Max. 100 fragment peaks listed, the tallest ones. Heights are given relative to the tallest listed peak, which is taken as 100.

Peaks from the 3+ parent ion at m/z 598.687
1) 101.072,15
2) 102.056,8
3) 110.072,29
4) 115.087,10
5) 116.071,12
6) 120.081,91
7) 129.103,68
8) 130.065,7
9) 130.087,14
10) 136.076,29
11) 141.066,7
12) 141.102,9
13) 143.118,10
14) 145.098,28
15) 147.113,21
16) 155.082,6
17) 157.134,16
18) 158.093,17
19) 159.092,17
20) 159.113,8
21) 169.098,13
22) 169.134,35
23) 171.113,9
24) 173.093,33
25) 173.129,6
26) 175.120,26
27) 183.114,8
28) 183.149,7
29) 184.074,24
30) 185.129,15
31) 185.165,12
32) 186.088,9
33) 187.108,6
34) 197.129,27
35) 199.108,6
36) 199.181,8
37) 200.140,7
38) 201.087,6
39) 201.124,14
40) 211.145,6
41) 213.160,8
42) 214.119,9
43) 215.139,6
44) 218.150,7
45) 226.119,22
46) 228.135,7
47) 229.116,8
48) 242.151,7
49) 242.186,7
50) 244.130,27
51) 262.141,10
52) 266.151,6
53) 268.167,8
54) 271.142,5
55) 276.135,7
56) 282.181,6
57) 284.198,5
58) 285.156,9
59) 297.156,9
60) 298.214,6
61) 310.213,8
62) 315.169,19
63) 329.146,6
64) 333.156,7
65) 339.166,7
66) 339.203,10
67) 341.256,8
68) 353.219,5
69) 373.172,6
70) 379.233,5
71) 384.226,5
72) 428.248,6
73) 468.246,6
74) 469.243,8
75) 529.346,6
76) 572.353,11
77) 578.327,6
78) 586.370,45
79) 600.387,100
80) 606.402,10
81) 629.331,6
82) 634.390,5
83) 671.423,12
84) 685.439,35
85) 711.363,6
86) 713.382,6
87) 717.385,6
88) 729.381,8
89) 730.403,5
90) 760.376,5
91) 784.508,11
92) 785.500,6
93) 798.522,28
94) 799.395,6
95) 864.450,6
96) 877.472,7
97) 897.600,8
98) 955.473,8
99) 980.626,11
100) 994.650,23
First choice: unidentified

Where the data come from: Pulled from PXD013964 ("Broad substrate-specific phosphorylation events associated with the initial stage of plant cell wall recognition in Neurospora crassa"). Organism(s): Neurospora crassa. Recorded for this sample: strain: FGSC 2489; genotype: wild type; medium: Vogel's salts, pre-grown on 2% sucrose; treatment: cellobiose; dose: 0.5%; time: 2 minute. Protein cleavage by trypsin. Mass spectrometer: Q Exactive.